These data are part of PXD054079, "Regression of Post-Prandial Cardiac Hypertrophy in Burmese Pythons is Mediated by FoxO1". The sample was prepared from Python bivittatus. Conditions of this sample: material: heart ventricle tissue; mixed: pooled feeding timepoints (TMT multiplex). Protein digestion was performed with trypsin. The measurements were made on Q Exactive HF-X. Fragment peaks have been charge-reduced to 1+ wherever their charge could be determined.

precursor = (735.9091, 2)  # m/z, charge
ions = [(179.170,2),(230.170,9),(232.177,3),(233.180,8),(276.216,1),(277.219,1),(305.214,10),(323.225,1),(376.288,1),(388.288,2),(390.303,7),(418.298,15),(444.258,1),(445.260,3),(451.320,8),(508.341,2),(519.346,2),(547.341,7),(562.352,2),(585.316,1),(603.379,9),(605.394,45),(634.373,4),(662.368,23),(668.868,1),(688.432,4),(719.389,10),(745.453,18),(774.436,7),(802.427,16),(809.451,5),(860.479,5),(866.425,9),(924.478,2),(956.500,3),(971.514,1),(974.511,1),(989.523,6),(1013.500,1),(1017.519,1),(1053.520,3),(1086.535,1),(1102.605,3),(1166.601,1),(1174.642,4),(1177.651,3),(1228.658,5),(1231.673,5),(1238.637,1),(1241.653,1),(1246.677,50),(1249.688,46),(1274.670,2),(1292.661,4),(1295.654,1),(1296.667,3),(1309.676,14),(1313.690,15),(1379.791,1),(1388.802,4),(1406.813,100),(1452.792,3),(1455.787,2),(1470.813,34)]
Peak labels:
- 451.320: y1 +K[TMTpro]
- 508.341: y2 +G
- 605.394: y3 +P
- 809.451: y5 +GM[Oxidation]
- 924.478: y6 +D
- 1053.520: y7 +E
- 418.298: b1 +[TMTpro]-L
- 547.341: b2 +E
- 662.368: b3 +D
- 719.389: b4 +G
- 866.425: b5 +M[Oxidation]
- 688.432: y4-CH4SO
- 745.453: y5-CH4SO
- 860.479: y6-CH4SO
- 989.523: y7-CH4SO
- 802.427: b5-CH4SO
- 956.500: b7-CH4SO
- 390.303: a1
- 519.346: a2
- 634.373: a3
- 1470.813: parent
- 305.214: cleaved tag
Putative peptide: [TMTpro]-LEDGM[Oxidation]PGK[TMTpro] - confident
Mods: a TMTpro tag on the N-terminus, oxidation on M5 and a TMTpro tag on K8
Molecular formula: C51[13C]14H109N11[15N]4O20S
Calculated mass: 1469.8045 Da
Precursor error: -0.6 ppm
Intensity explained: 42%
Cleavages seen: 7 of 7
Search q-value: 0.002
Protein: Thioredoxin reductase 1, cytoplasmic-like (LOC103050303, A0A9F2N489)
Residues the ladder does not order: none